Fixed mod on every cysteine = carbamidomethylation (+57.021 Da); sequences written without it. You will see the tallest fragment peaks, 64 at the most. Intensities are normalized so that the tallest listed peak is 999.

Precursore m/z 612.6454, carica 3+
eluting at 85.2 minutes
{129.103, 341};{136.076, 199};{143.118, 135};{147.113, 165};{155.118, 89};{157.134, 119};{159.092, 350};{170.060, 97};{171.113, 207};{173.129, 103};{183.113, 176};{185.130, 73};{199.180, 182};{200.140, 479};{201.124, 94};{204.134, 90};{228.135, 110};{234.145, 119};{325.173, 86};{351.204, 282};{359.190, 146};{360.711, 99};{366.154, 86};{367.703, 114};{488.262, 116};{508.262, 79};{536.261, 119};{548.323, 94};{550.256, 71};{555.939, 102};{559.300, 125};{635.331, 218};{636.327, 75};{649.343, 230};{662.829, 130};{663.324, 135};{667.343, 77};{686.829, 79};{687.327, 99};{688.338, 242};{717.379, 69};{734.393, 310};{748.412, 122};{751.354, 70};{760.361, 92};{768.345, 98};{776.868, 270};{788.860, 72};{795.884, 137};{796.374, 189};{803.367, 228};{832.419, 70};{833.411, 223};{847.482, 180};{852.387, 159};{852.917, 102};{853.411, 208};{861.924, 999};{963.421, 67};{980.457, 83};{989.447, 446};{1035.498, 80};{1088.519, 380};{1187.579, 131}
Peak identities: y1 +K (147.113), y2 +G (204.134), y3 +F (351.204), y4 +H (488.262), y5 +A (559.300), y6 +E (688.338), y7 +D (803.367), y8 +W (989.447), y9 +V (1088.519), y10 +V (1187.579), y11^2+ +H (662.829), y13^2+ +NN (776.868), y14^2+ +I (833.411), y14^3+ (555.939), y15^2+ +G (861.924), b2 +IG (171.113), b6 (649.343), b6^2+ (325.173), b7 +V (748.412), b8 +V (847.482), y1-H2O (129.103), y15-H2O^2+ (852.917), y15-NH3^2+ (853.411), a2 (143.118), IN-CO internal (200.140), IN internal (228.135), NNH internal (366.154), immonium W (159.092)
ID: IGINNHVVWDEAHFGK
Match probability: 0.99
Modifications: none; Molecular formula: C84H122N24O23; Observed mass: 1834.914 Da; Residues the ladder does not order: none

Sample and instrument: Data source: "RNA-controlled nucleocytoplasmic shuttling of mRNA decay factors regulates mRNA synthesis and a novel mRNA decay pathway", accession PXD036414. The sample analysed here came from Saccharomyces cerevisiae. The study asks how nucleocytoplasmic shuttling of the yeast mRNA decay factor Xrn1, imported by the karyopherin Kap120 through two nuclear localization sequences, controls mRNA synthesis and decay. Proteomics runs profile the interactome of FLAG-tagged Xrn1 purified from yeast. Proteins were subjected to digestion with trypsin. Acquisition: HCD on Q Exactive.